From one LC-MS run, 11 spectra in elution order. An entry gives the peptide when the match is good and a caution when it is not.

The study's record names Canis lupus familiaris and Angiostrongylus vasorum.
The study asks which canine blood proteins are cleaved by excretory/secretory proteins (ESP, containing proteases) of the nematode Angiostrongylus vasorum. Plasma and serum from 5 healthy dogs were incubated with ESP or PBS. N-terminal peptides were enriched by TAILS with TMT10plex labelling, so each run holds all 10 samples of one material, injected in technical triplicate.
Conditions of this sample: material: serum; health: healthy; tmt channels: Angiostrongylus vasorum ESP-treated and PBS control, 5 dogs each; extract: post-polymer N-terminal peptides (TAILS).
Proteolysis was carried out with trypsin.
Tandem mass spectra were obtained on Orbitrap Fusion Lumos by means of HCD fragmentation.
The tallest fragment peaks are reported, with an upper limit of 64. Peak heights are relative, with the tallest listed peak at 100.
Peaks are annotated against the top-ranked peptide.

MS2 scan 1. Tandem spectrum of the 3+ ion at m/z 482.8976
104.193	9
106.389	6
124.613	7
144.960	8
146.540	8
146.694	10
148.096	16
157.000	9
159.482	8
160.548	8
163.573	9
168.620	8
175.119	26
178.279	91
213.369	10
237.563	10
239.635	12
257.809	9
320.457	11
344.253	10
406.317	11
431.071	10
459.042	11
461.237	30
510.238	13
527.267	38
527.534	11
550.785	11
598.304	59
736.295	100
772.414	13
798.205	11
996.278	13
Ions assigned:
* 175.12 = y1
* 527.27 = y4
* 598.30 = y5
* 461.24 = b2
* 736.30 = b4
* 510.24 = y4-NH3
Proposed peptide: (+229.16)-AC(+57.02)C(+57.02)DIASQHR
Posterior probability: 0.99
Close rivals: none close
Modified residues: a TMT 6/10/11-plex tag on the N-terminus, carbamidomethylation on C2 and carbamidomethylation on C3 | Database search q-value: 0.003 | Neutral mass: 1445.671 Da

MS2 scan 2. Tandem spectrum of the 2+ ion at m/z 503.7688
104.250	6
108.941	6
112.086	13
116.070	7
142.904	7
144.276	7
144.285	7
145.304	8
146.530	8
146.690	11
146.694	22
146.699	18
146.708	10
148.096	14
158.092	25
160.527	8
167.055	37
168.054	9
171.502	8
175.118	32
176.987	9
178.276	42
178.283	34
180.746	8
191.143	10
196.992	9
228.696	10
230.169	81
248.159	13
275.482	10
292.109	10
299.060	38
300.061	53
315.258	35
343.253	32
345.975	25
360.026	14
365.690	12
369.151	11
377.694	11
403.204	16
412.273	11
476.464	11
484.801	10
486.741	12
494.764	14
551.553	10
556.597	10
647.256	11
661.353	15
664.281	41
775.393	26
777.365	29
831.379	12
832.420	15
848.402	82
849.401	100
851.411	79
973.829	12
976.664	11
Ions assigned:
* 175.12 = y1
* 403.20 = y4
* 664.28 = y6
* 343.25 = b1
* 661.35 = b4
* 775.39 = b5
* 832.42 = b6
* 158.09 = y1-NH3
* 647.26 = y6-NH3
* 315.26 = a1
* 494.76 = precursor-H2O^2
* 112.09 = immonium R-NH3
* 230.17 = whole tag
Proposed peptide: (+229.16)-IC(+57.02)TGNGR
Posterior probability: 0.95
Close rivals: none close
Modified residues: a TMT 6/10/11-plex tag on the N-terminus and carbamidomethylation on C2 | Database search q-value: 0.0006 | Neutral mass: 1005.523 Da

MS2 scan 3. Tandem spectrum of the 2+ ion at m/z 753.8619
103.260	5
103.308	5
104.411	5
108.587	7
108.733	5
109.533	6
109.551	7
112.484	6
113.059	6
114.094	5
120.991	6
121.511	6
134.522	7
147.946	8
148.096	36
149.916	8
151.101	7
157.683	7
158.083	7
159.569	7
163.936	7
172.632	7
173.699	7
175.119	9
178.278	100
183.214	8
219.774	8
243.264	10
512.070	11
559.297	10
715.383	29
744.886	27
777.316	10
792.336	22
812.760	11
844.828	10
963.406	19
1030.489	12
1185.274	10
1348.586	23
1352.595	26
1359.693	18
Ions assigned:
* 175.12 = y1
* 715.38 = y7
* 1030.49 = y10
* 792.34 = b5
* 963.41 = b7
Proposed peptide: (+229.16)-SC(+57.02)EADNGLGAQR
Posterior probability: 0.75
Close rivals: none close
Neutral mass: 1505.709 Da

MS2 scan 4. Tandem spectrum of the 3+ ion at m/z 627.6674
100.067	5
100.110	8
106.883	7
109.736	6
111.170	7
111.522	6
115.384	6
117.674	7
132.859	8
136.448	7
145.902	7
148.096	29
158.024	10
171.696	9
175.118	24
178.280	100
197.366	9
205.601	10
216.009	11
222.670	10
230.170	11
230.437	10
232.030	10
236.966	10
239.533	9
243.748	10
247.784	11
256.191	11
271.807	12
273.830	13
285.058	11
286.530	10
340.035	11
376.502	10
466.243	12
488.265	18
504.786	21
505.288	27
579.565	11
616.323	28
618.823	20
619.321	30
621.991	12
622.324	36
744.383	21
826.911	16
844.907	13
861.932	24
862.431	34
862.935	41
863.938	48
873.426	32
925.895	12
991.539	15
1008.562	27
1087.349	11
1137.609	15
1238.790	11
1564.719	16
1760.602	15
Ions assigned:
* 175.12 = y1
* 1008.56 = y6
* 504.79 = y6^2
* 1137.61 = y7
* 488.27 = b3
* 616.32 = b4
* 744.38 = b5
* 873.43 = b6
* 991.54 = y6-NH3
* 621.99 = precursor-NH3^3
* 230.17 = whole tag
* 505.29 = y6^2 isotope
Proposed peptide: (+229.16)-SNGQQEPESK(+229.16)YR
Posterior probability: 0.85
Close rivals: none close
Modified residues: a TMT 6/10/11-plex tag on the N-terminus and a TMT 6/10/11-plex tag on K10 | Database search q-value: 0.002 | Neutral mass: 1879.980 Da

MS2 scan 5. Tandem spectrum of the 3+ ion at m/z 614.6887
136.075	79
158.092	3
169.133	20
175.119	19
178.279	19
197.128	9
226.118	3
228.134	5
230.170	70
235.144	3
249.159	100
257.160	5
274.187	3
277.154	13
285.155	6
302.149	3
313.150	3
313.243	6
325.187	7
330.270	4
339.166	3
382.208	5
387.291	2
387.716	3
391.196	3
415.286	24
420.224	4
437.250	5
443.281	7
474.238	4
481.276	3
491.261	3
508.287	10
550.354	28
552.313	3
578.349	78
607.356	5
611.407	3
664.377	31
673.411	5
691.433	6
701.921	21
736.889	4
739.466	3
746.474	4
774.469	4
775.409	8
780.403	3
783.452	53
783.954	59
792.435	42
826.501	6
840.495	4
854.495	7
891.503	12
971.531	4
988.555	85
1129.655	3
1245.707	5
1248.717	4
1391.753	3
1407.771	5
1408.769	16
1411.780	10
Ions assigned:
* 175.12 = y1
* 274.19 = y2
* 437.25 = y3
* 508.29 = y4
* 607.36 = y5
* 664.38 = y6
* 792.44 = y7
* 891.50 = y8
* 988.56 = y9
* 673.41 = y10^2
* 701.92 = y11^2
* 783.45 = y12^2
* 277.15 = b2
* 854.50 = b5
* 158.09 = y1-NH3
* 257.16 = y2-NH3
* 420.22 = y3-NH3
* 491.26 = y4-NH3
* 775.41 = y7-NH3
* 971.53 = y9-NH3
* 249.16 = a2
* 826.50 = a5
* 169.13 = int PV-CO
* 197.13 = int PV
* 228.13 = int VQ
* 285.16 = int VQG
* 325.19 = int PVQ
* 382.21 = int PVQG
* 387.29 = int GK(+229.16)-CO
* 391.20 = int GVAY
* 415.29 = int GK(+229.16)
* 481.28 = int PVQGV
* 552.31 = int PVQGVA
* 578.35 = int YGK(+229.16)
* 611.41 = int GK(+229.16)PV
* 691.43 = int IYGK(+229.16)
* 136.08 = immonium Y
* 230.17 = whole tag
* 783.95 = y12^2 isotope
Proposed peptide: YIYGK(+229.16)PVQGVAYVR
Posterior probability: 0.99
Close rivals: none close
Modified residues: a TMT 6/10/11-plex tag on K5 | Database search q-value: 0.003 | Neutral mass: 1841.044 Da

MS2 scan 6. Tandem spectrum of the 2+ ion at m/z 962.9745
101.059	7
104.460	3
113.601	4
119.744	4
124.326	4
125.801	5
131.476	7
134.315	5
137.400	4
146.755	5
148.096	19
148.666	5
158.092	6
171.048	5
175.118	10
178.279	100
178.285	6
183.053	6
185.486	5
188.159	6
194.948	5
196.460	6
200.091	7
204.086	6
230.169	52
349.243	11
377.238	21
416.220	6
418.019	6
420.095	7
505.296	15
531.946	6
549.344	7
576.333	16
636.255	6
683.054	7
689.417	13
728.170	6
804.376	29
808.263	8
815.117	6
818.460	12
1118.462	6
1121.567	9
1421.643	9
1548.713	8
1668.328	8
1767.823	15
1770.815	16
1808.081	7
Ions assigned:
* 175.12 = y1
* 804.38 = y9
* 1548.71 = y16
* 377.24 = b1
* 505.30 = b2
* 576.33 = b3
* 689.42 = b4
* 818.46 = b5
* 1121.57 = b8
* 158.09 = y1-NH3
* 349.24 = a1
* 230.17 = whole tag
Proposed peptide: (+229.16)-FQALETSDLGC(+57.02)GAGGGR
Posterior probability: 0.90
Close rivals: none close
Modified residues: a TMT 6/10/11-plex tag on the N-terminus and carbamidomethylation on C11 | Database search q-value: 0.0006 | Neutral mass: 1923.934 Da

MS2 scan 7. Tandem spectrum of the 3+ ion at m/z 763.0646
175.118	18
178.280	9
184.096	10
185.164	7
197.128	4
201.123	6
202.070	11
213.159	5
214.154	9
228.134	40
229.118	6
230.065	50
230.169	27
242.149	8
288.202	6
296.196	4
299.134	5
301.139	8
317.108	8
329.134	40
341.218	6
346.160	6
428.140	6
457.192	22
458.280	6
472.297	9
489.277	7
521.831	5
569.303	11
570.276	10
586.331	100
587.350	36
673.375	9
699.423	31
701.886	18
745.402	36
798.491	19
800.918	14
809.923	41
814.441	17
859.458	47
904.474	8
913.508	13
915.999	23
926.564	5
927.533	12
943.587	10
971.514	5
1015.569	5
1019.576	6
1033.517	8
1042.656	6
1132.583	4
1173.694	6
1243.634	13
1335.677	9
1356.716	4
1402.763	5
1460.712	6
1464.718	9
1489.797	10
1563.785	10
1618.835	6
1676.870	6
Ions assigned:
* 175.12 = y1
* 288.20 = y2
* 489.28 = y5
* 814.44 = y7
* 913.51 = y8
* 458.28 = b2
* 230.17 = whole tag
Proposed peptide: (+229.16)-EVQMVESGGDLVK(+100.02)PGGSLR
Posterior probability: 0.40
Close rivals: none close
Neutral mass: 2286.172 Da

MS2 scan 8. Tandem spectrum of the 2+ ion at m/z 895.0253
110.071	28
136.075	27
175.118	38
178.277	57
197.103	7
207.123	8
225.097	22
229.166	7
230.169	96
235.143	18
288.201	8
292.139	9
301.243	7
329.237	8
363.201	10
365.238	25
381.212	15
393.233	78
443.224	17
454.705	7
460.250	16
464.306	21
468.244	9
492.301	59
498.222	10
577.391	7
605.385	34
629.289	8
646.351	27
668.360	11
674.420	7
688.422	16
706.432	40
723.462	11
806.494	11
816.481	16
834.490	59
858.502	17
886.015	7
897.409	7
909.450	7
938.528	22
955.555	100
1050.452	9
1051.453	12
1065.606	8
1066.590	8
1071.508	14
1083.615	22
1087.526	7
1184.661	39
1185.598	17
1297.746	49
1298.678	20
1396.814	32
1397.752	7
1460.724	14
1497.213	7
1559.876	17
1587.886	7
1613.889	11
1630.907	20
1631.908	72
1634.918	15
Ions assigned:
* 175.12 = y1
* 288.20 = y2
* 858.50 = y8
* 955.56 = y9
* 1297.75 = y13
* 329.24 = b1
* 492.30 = b2
* 834.49 = b6
* 938.53 = y9-NH3
* 816.48 = b6-H2O
* 301.24 = a1
* 464.31 = a2
* 806.49 = a6
* 886.02 = precursor-H2O^2
* 381.21 = int PSVP
* 136.08 = immonium Y
* 230.17 = whole tag
Proposed peptide: (+229.16)-VYASALPSVPVTSLR
Posterior probability: 0.70
Close rivals: none close
Neutral mass: 1788.036 Da

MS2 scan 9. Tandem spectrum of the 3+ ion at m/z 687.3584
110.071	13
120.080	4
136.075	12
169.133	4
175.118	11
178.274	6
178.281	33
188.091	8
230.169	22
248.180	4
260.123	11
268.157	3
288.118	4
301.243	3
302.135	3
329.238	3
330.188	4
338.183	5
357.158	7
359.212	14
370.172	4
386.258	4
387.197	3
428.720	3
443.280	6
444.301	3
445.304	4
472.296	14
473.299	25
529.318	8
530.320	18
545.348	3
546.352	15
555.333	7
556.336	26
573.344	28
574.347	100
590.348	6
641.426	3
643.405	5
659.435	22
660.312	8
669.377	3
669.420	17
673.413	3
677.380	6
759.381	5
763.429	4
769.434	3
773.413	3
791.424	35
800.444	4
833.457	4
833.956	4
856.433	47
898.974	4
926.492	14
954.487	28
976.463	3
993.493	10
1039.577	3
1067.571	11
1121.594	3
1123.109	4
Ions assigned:
* 175.12 = y1
* 387.20 = y3
* 660.31 = y5
* 759.38 = y6
* 856.43 = y7
* 428.72 = y7^2
* 993.49 = y8
* 329.24 = b1
* 443.28 = b2
* 590.35 = b3
* 677.38 = b4
* 791.42 = b5
* 954.49 = b6
* 1067.57 = b7
* 370.17 = y3-NH3
* 976.46 = y8-NH3
* 773.41 = b5-H2O
* 301.24 = a1
* 763.43 = a5
* 926.49 = a6
* 1039.58 = a7
* 357.16 = int PVC(+57.02)
* 110.07 = immonium H
* 120.08 = immonium F
* 136.08 = immonium Y
* 230.17 = whole tag
Proposed peptide: (+229.16)-VNFSNYIHPVC(+57.02)LPDR
Posterior probability: 0.99
Close rivals: none close
Modified residues: a TMT 6/10/11-plex tag on the N-terminus and carbamidomethylation on C11 | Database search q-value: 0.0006 | Source protein: Prothrombin (F2, A0A8C0PX10) | Residues: 471-485 | Neutral mass: 2059.053 Da

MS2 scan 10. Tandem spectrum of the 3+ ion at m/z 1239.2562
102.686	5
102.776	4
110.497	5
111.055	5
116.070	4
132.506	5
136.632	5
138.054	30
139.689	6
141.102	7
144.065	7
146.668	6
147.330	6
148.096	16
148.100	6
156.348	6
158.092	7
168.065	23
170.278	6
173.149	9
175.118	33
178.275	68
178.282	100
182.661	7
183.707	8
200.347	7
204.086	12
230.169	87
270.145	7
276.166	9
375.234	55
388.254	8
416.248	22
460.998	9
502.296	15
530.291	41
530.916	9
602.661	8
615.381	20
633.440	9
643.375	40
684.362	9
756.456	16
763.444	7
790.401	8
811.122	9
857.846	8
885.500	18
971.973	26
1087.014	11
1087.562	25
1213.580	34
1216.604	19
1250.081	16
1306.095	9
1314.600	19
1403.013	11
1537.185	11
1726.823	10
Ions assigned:
* 175.12 = y1
* 276.17 = y2
* 375.23 = y3
* 790.40 = y7
* 1213.58 = y10
* 971.97 = y16^2
* 1250.08 = y21^2
* 1314.60 = y22^2
* 416.25 = b1
* 530.29 = b2
* 643.38 = b3
* 756.46 = b4
* 885.50 = b5
* 1087.56 = b7
* 1216.60 = b8
* 158.09 = y1-NH3
* 1726.82 = y14-NH3
* 1306.10 = y22-NH3^2
* 388.25 = a1
* 502.30 = a2
* 615.38 = a3
* 230.17 = whole tag
Proposed peptide: (+229.16)-WNILESDEPTENDAQC(+57.02)LTRPYYSNVDVTR isolated at M+1
Posterior probability: 0.90
Close rivals: none close
Modified residues: a TMT 6/10/11-plex tag on the N-terminus and carbamidomethylation on C16 | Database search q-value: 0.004 | Neutral mass: 3714.747 Da (M+1 peak)

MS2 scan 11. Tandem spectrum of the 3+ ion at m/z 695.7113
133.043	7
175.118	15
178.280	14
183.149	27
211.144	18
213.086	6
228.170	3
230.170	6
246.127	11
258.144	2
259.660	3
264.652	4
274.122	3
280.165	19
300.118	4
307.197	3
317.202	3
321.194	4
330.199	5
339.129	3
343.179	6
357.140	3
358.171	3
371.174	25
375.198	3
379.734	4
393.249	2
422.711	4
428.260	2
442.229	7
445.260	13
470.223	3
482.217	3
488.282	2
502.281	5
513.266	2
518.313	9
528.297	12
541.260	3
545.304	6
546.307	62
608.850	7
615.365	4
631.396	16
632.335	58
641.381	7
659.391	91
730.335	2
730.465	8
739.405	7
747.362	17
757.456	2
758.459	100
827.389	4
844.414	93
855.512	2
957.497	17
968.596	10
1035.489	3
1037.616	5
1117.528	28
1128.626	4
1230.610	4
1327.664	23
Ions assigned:
* 175.12 = y1
* 375.20 = y3
* 488.28 = y4
* 545.30 = y5
* 632.34 = y6
* 747.36 = y7
* 844.41 = y8
* 422.71 = y8^2
* 957.50 = y9
* 1117.53 = y10
* 1230.61 = y11
* 1327.66 = y12
* 317.20 = b1
* 445.26 = b2
* 546.31 = b3
* 659.39 = b4
* 758.46 = b5
* 855.51 = b6
* 968.60 = b7
* 1128.63 = b8
* 358.17 = y3-NH3
* 730.34 = y7-NH3
* 827.39 = y8-NH3
* 528.30 = b3-H2O
* 641.38 = b4-H2O
* 518.31 = a3
* 631.40 = a4
* 730.47 = a5
* 183.15 = int PI-CO
* 211.14 = int PI
* 213.09 = int PD
* 246.13 = int IC(+57.02)-CO
* 258.14 = int SGL
* 274.12 = int IC(+57.02)
* 300.12 = int PDS
* 357.14 = int PDSG
* 371.17 = int PIC(+57.02)
* 470.22 = int PDSGL
* 541.26 = int PDSGLA
* 133.04 = immonium C(cam)
* 230.17 = whole tag
Proposed peptide: (+229.16)-SQTIVPIC(+57.02)LPDSGLAER
Posterior probability: 0.99
Close rivals: none close
Modified residues: a TMT 6/10/11-plex tag on the N-terminus and carbamidomethylation on C8 | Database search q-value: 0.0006 | Source protein: Vitamin K-dependent protein C (PROC, Q28278) | Residues: 311-327 | Neutral mass: 2084.112 Da